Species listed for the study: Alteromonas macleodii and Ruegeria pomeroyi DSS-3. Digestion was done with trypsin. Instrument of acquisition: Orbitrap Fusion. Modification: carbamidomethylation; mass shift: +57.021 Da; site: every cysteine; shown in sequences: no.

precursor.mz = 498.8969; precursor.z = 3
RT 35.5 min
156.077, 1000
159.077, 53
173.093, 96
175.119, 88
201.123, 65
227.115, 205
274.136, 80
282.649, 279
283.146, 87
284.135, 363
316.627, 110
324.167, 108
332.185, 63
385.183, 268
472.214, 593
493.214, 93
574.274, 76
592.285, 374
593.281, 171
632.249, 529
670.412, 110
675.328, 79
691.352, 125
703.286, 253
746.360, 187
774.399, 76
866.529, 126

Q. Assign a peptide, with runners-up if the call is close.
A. GPNHSVVTACSTGAH
Confidence: very strong, 99%

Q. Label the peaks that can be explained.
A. 156.077 (y1) | 159.077 (internal-TG) | 173.093 (internal-TA) | 201.123 (internal-VT) | 227.115 (y2) | 284.135 (y3) | 316.627 (y6++) | 324.167 (internal-HSV) | 385.183 (y4) | 472.214 (y5) | 493.214 (b5) | 574.274 (b6-H2O) | 592.285 (b6) | 632.249 (y6) | 691.352 (b7) | 703.286 (y7) | 774.399 (b8-H2O)

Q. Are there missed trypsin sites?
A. None were missed.

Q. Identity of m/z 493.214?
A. The m/z 493.214 peak is b5, meaning the first 5 residues (GPNHS), charge 1+.

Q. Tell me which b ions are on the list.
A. b5, b6 and b7.